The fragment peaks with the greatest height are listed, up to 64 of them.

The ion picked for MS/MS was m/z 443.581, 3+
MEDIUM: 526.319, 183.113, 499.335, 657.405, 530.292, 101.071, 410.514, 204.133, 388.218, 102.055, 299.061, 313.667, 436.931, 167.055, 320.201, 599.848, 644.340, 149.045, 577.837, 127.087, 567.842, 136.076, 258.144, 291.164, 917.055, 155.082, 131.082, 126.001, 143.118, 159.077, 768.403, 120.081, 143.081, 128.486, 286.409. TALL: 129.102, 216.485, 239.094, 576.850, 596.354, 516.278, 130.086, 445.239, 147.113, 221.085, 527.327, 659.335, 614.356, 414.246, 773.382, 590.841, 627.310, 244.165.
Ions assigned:
y1 +K 147.113
y2 +G 204.133
y3 +S 291.164
y4 +P 388.218
y5 +G 445.239
y6 +A 516.278
y7 +Q 644.340
b4 414.246
b5 +L 527.327
b6 +S 614.356
y1-H2O 129.102
y1-NH3 130.086
y7-NH3 627.310
y7-H2O(2+) 313.667
b2-NH3(2+) 127.087
b6-H2O 596.354
a5 499.335
int LSG 258.144
imm. Q 101.071
Interpretation: RLSGLSAQAGPSGK (very high)
Calculated monoisotopic mass: 1327.7208 Da
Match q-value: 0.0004
Protein: Calcineurin-binding protein cabin-1 (Cabin1, G3X8Q1)
Location: 1411-1424
Organism: Mus musculus
Precursor neutral mass: 1327.721 Da

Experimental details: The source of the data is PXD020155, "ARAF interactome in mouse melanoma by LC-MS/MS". Biological source: Mus musculus. Sample conditions: strain: NRAS-mutated mouse melanoma cells; material: cultured melanoma cells; medium: HAM F-12 with 10% fetal bovine serum; extract: anti-ARAF immunoprecipitation, on-bead tryptic digest. For digestion, trypsin was used. The measurements used Q Exactive HF-X as the mass spectrometer and HCD for fragmentation.